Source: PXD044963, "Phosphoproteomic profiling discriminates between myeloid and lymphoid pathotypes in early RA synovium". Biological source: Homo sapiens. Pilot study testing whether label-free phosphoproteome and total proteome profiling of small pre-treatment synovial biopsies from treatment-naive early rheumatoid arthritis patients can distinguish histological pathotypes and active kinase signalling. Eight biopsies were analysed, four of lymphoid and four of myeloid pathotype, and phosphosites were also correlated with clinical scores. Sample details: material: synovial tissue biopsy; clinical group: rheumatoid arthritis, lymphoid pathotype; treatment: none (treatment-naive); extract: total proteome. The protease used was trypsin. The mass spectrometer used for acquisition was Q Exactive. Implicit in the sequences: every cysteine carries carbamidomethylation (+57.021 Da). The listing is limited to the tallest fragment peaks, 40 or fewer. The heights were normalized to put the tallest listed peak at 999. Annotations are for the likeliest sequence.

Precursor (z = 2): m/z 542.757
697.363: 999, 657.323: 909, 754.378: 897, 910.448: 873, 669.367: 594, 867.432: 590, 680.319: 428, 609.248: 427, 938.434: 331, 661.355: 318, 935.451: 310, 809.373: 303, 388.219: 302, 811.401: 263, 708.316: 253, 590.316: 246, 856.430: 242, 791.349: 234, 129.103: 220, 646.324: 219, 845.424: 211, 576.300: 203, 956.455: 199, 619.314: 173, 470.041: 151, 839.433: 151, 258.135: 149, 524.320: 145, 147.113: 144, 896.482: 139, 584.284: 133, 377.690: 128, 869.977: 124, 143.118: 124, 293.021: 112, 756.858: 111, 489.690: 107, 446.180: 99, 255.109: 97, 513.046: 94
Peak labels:
| m/z | ion |
|---|---|
| 147.11 | y1 +K |
| 446.18 | b3 +RCQ[Deamidated] |
| 609.25 | b4 +Y |
| 708.32 | b5 +V |
| 809.37 | b6 +T |
| 129.10 | y1-H2O |
| 791.35 | b6-H2O |
| 680.32 | a5 |
What it could be:
#1 RCQ[Deamidated]YVTEK, 80%